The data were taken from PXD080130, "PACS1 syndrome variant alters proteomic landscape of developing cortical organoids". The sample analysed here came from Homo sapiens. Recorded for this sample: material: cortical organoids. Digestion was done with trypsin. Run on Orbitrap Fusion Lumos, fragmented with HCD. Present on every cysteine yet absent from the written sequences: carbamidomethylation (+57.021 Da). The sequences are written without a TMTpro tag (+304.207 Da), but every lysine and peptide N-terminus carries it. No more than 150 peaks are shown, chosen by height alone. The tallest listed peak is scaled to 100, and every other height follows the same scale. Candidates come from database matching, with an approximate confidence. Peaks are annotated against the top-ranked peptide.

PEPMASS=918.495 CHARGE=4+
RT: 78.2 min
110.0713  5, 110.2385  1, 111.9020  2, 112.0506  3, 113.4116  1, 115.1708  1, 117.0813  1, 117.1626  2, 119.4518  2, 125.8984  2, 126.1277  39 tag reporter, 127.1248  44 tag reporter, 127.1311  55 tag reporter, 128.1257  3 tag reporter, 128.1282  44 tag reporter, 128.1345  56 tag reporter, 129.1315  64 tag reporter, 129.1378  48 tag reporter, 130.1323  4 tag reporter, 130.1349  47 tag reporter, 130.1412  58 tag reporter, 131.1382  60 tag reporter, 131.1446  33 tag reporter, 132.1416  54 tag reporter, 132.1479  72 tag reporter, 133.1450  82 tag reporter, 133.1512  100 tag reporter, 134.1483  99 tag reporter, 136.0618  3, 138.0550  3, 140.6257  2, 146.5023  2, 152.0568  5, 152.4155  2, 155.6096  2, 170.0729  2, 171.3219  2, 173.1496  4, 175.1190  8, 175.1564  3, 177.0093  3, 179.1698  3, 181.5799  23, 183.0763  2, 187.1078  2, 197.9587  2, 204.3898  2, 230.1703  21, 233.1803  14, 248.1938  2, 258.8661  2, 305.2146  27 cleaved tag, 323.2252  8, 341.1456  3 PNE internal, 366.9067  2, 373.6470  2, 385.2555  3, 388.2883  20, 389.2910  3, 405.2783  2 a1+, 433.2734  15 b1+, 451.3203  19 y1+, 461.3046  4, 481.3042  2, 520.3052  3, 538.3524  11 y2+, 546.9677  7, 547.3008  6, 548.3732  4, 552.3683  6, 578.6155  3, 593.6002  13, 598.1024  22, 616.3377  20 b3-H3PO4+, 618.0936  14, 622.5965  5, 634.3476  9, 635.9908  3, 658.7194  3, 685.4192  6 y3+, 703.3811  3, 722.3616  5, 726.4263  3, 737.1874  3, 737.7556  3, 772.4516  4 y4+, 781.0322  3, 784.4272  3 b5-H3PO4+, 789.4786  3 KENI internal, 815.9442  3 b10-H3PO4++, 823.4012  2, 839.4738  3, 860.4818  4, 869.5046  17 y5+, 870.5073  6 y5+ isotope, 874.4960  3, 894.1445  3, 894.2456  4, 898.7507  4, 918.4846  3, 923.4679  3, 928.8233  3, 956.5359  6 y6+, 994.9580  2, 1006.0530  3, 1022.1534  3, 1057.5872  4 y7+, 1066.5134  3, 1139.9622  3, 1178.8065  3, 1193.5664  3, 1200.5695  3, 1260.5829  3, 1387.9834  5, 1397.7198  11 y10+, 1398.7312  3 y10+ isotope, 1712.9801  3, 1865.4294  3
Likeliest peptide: QNS[Phospho]PAGNKENIKPNETSPSFSK, near certain
Mods: phosphorylation on S3; Intensity explained: 75%; Backbone bonds with an ion: 9 of 21; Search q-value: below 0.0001; Protein: Ataxin-2 (ATXN2, Q99700); Location: 756-777; Protein's organism: Homo sapiens; Residues the ladder does not order: N2-K12, P13-E15